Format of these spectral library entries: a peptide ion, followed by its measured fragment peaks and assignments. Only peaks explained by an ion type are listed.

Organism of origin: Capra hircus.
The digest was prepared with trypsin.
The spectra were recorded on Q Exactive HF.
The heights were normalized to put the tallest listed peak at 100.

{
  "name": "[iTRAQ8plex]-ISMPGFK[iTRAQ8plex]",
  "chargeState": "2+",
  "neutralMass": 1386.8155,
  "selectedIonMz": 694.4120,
  "ions": [[104.0528, 8, "imm. M"], [155.0816, 15, "int. PG"], [305.2080, 46, "tag ion"], [376.7291, 7, "y4^2+"], [390.2969, 24, "a1"], [418.2924, 90, "b1"], [451.3138, 43, "y1"], [477.3299, 12, "a2"], [487.3141, 58, "b2-H2O"], [505.3242, 69, "b2"], [598.3826, 17, "y2"], [608.3702, 23, "a3"], [618.3547, 29, "b3-H2O"], [636.3651, 33, "b3"], [655.4040, 16, "y3"], [752.4577, 100, "y4"], [790.4429, 10, "b5"], [883.5002, 12, "y5"], [937.5219, 5, "b6"], [970.5323, 19, "y6"]]
}
Posterior probability: 0.99

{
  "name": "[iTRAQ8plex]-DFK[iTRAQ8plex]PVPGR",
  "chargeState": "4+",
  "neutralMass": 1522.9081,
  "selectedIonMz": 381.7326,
  "ions": [[112.0876, 7, "imm. R-NH3"], [158.0929, 7, "y1-NH3"], [165.1012, 7, "y3^2+"], [175.1189, 49, "y1"], [215.1135, 6, "y2-NH3"], [232.1411, 6, "y2"], [263.1624, 5, "y5^2+"], [312.1667, 36, "y3-NH3"], [329.1932, 85, "y3"], [420.2356, 100, "b1"], [428.2604, 10, "y4"], [500.3035, 19, "b3^2+"], [525.3137, 63, "y5"], [539.3076, 12, "a2"], [567.3049, 10, "b2"]]
}
Posterior probability: 0.99